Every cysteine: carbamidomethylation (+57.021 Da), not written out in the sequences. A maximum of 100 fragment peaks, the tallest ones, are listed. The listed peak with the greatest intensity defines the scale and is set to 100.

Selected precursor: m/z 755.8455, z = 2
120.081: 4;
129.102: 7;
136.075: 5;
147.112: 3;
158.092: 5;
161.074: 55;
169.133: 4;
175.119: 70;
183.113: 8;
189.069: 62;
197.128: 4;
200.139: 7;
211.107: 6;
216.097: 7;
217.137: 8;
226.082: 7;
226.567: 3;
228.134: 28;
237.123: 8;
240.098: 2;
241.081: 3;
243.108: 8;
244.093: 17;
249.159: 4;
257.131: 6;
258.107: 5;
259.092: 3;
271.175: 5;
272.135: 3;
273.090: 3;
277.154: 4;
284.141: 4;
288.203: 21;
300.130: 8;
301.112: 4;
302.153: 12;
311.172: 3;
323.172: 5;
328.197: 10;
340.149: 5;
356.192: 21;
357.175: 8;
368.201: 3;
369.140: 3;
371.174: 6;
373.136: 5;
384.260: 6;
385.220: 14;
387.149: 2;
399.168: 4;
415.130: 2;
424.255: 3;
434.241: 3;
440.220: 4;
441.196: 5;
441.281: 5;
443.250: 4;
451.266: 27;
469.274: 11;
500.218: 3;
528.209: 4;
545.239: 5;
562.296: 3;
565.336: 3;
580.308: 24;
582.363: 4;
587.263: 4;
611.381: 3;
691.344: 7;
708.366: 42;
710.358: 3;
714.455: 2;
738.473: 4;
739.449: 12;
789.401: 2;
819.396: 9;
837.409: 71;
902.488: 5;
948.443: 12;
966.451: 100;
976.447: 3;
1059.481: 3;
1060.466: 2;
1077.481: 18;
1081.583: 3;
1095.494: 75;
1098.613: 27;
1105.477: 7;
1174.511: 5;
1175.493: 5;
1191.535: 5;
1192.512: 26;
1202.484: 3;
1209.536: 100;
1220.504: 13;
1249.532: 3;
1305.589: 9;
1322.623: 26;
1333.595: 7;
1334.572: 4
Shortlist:
- GMLNEEEQEYIR, very high, 99%
Chemical formula: C63H99N17O24S; Calculated mass: 1509.6770 Da; Bonds covered: 10 of 11; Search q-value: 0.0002; Protein's organism: Fervidobacterium pennivorans; Observed mass: 1509.676 Da
Peak labels:
immonium Y: 136.075
y1-NH3: 158.092
a2: 161.074
y1: 175.119
b2: 189.069
int LN-CO: 200.139
int NE-CO: 216.097
int NE-H2O: 226.082
int LN: 228.134
int EQ-H2O: 240.098
int EE-H2O: 241.081
int NE: 244.093
int YI-CO: 249.159
int EQ: 258.107
int EE: 259.092
y2-NH3: 271.175
int YI: 277.154
b3-H2O: 284.141
y2: 288.203
b3: 302.153
int LNE: 357.175
int EEQ-H2O: 369.140
int NEE: 373.136
int EEQ: 387.149
b4-NH3: 399.168
y3-NH3: 434.241
y3: 451.266
b5-NH3: 528.209
b5: 545.239
y4-H2O: 562.296
y4: 580.308
y5-NH3: 691.344
y5: 708.366
y6-H2O: 819.396
y6: 837.409
y7-H2O: 948.443
y7: 966.451
y8-H2O: 1077.481
y8: 1095.494
y9-H2O: 1191.535
y9-NH3: 1192.512
y9: 1209.536
y10-NH3: 1305.589
y10: 1322.623

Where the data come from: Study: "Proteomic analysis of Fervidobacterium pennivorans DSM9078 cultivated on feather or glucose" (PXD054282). In terms of species, the sample is from Fervidobacterium pennivorans DSM 9078. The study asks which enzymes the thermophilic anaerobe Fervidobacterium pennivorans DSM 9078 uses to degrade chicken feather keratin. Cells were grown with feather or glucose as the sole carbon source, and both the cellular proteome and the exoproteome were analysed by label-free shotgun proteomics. Experimental condition: strain: DSM 9078; genome: CP003260. The digestion used trypsin. The experiment used Orbitrap Exploris 480 as its mass spectrometer.